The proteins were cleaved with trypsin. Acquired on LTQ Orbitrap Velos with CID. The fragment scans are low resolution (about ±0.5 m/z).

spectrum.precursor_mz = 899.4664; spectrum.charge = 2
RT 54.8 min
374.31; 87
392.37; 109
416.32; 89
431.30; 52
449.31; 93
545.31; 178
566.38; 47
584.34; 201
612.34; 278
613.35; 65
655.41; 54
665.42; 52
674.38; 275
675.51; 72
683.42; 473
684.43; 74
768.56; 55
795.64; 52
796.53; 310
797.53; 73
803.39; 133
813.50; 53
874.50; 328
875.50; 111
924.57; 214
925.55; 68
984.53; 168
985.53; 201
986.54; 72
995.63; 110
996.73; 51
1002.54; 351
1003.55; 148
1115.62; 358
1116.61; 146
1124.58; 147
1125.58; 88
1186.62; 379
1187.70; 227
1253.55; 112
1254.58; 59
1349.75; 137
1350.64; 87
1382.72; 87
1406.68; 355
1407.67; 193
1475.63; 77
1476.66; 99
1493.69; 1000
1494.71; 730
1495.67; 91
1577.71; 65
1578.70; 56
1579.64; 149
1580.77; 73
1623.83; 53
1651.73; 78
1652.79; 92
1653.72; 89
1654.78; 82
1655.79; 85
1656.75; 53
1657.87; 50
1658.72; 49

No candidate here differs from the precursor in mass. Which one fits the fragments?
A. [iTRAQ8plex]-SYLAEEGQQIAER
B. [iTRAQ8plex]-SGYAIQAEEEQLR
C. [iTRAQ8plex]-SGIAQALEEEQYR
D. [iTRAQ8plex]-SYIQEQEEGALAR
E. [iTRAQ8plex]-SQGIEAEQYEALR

(B)

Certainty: 99%
Explained peaks:
1493.69  b11-NH3
1494.71  b11-NH3 13C
683.42  b4
1186.62  y10
1115.62  y9
1406.68  y12
1002.54  y8
874.50  y7
796.53  b5
612.34  b3
674.38  y5
1187.70  y10 13C
924.57  b6
985.53  y8-NH3
584.34  a3
1407.67  y12 13C
545.31  y4
984.53  y8-H2O
1003.55  y8 13C
1124.58  b8
1116.61  y9 13C
1349.75  y11
803.39  y6
1253.55  b9
875.50  y7 13C
995.63  b7
392.37  b1
449.31  b2
416.32  y3
1125.58  b8 13C
1382.72  b10
1350.64  y11 13C
684.43  b4 13C
797.53  b5 13C
986.54  y8-NH3 13C
925.55  b6 13C
613.35  b3 13C
1254.58  b9 13C
768.56  a5
655.41  a4
1623.83  b12
431.30  b2-H2O
665.42  b4-H2O
996.73  b7 13C